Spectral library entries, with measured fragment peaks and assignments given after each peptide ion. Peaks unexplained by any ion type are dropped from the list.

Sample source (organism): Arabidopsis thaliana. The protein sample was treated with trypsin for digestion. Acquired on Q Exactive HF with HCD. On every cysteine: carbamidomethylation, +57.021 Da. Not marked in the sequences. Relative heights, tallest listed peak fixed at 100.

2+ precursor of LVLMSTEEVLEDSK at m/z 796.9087
129.103 17 y1-H2O
147.113 16 y1
185.165 62 a2
213.160 100 b2
217.137 23 int(LM-CO)
234.145 15 y2
245.132 7 int(LM)
326.243 47 b3
349.172 5 y3
478.216 7 y4
591.299 16 y5
690.371 7 y6
819.404 10 y7
948.457 9 y8
1049.501 21 y9
1136.535 57 y10
1267.576 34 y11
1380.659 37 y12
ID confidence: high

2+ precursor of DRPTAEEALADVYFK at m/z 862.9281
120.081 25 imm(F)
129.103 45 y1-H2O
130.086 18 y1-NH3
136.076 42 imm(Y)
147.113 44 y1
255.109 28 b2-NH3
272.135 31 b2
276.171 8 y2-H2O
294.182 97 y2
435.700 9 b8²⁺
457.245 73 y3
492.243 19 b9²⁺
527.761 18 b10²⁺
556.313 58 y4
585.272 29 b11²⁺
634.810 11 b12²⁺
670.315 9 b6
671.340 10 y5
742.376 7 y6
799.355 11 b7
805.413 82 y14²⁺
854.419 9 prec-NH3²⁺
870.401 21 b8
983.474 11 b9
1054.514 21 b10
1169.544 100 b11
1268.614 58 b12
1431.669 57 b13
1578.734 24 b14
ID confidence: high

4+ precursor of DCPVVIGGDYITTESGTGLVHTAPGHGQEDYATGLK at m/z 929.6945
129.102 8 y1-H2O
136.075 27 imm(Y)
147.112 8 y1
159.077 7 int(GT)
169.133 74 int(PV-CO)
185.165 8 int(VI-CO)
197.128 68 int(PV)
213.160 13 int(VI)
248.069 14 a2
276.065 94 b2
277.153 13 int(YI)
296.196 100 int(PVV)
317.216 7 y3
343.162 9 int(IGGD)
373.117 30 b3
393.138 30 int(GGDY)
409.280 23 int(PVVI)
418.266 9 y4
444.192 26 a4
472.187 80 b4
543.260 13 a5
571.255 76 b5
609.796 7 y11²⁺
652.366 11 y6
684.339 14 b6
686.829 26 y13²⁺
841.404 15 y16²⁺
890.926 9 y17²⁺
1011.468 11 y30³⁺
1049.184 10 y31³⁺
1055.006 29 y21²⁺
1081.503 8 y10
1098.531 34 y22²⁺
1163.052 24 y23²⁺
1213.583 23 y24²⁺
1264.108 66 y25²⁺
1320.654 24 y26²⁺
1372.641 23 y13
ID confidence: high

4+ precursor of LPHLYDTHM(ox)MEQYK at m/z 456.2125
101.071 4 imm(Q)
102.055 4 imm(E)
110.072 100 imm(H)
129.102 48 y1-H2O
130.087 19 y1-NH3
136.076 73 imm(Y)
147.113 44 y1
310.176 20 y2
348.203 22 b3
392.181 4 int(LYD)
420.223 5 y3-H2O
421.209 5 y3-NH3
491.712 5 y7²⁺
510.235 25 y8-CH4SO²⁺
529.241 18 int(HLYD)
542.234 24 y8²⁺
549.266 11 y4-H2O
567.278 5 y4
626.293 21 int(PHLYD)
649.283 8 y10-CH4SO²⁺
681.279 16 y10²⁺
698.316 17 y5
705.821 6 y11-CH4SO²⁺
706.326 7 y11-CH4SO²⁺+i
727.344 8 int(PHLYDT)
737.825 17 y11²⁺
781.352 27 y6-CH4SO
845.354 17 y6
ID confidence: fairly high
Lower-ranked matches: LPHLYDTHMM(ox)EQYK, very low